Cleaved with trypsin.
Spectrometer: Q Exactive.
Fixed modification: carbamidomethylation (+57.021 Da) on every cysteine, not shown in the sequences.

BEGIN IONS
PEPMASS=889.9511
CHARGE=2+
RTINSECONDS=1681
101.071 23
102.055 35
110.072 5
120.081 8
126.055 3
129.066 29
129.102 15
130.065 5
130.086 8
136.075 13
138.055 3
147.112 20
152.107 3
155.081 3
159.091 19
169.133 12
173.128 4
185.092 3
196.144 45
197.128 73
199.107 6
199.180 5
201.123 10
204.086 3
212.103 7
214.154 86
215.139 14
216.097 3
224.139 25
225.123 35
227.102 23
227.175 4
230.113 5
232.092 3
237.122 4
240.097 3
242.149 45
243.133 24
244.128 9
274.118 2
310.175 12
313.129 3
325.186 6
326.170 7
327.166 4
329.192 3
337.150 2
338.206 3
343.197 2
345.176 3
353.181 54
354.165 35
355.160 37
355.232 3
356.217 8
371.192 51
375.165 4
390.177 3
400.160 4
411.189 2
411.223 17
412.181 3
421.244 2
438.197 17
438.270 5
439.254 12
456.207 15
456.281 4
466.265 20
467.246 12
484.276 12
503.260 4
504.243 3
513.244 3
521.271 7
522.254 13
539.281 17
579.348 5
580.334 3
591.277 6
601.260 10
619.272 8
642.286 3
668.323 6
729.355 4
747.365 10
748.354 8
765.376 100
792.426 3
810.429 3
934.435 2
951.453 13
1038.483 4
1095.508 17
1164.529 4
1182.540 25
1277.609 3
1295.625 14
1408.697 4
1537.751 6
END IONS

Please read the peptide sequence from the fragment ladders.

The uncharged mass of the precursor at m/z 889.9511 (2+) is 1777.888 Da.

y series | from C-terminus | start H2O + H+ (19.018):
y1 147.112: +128.094 = K
y2 310.175: +163.063 = Y
y3 411.223: +101.048 = T
y4 539.281: +128.058 = Q
y5 668.323: +129.042 = E
y6 765.376: +97.053 = P
y7 951.453: +186.077 = W
y8 1038.483: +87.030 = S
y9 1095.508: +57.025 = G
y10 1182.540: +87.032 = S
y11 1295.625: +113.085 = L/I
y12 1408.697: +113.072 = L/I
y13 1537.751: +129.054 = E
MH+ exceeds the last y ion by 241.14, corresponding to possibly L/I + Q (order not shown)

From the N-terminus, the b series, with one proton (1.007) as its origin:
b2 242.149: +241.142 = possibly L/I + Q (order not shown)
b3 371.192: +129.043 = E
b4 484.276: +113.084 = L/I

From these steps alone: <gap 241.142>ELLSGSWPEQTYK. Leu and Ile weigh the same, so both are written L.

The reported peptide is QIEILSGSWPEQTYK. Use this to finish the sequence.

QI accounts for the 241.142 gap (calc. 241.143).
The whole peptide comes to 1777.889 Da, against 1777.888 measured.

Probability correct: 0.99
Peak annotations: a1 = 101.07 | imm(E) = 102.06 | y1-18 = 129.10 | y1-17 = 130.09 | imm(Y) = 136.08 | y1 = 147.11 | imm(W) = 159.09 | int LS-28 = 173.13 | int PE-28 = 199.11 | int IL-28 = 199.18 | int LS = 201.12 | int QT-18 = 212.10 | a2 = 214.15 | int IE-28 = 215.14 | b2-18 = 224.14 | b2-17 = 225.12 | int PE = 227.10 | int IL = 227.18 | int QT = 230.11 | int SGS = 232.09 | b2 = 242.15 | int IE = 243.13 | int SW = 274.12 | y2 = 310.18 | int PEQ-18 = 337.15 | int IEI-18 = 338.21 | a3 = 343.20 | int LSGS = 345.18 | b3-18 = 353.18 | b3-17 = 354.17 | int PEQ = 355.16 | int IEI = 356.22 | b3 = 371.19 | y3 = 411.22 | int PEQT = 456.21 | a4 = 456.28 | b4-18 = 466.27 | b4-17 = 467.25 | b4 = 484.28 | y4-18 = 521.27 | y4-17 = 522.25 | y4 = 539.28 | b5-18 = 579.35 | b5-17 = 580.33 | int PEQTY = 619.27 | y5 = 668.32 | y6-18 = 747.37 | y6-17 = 748.35 | y6 = 765.38 | b8-18 = 810.43 | y7-17 = 934.44 | y7 = 951.45 | y8 = 1038.48 | y9 = 1095.51 | y10-18 = 1164.53 | y10 = 1182.54 | y11-18 = 1277.61 | y11 = 1295.63 | y12 = 1408.70 | y13 = 1537.75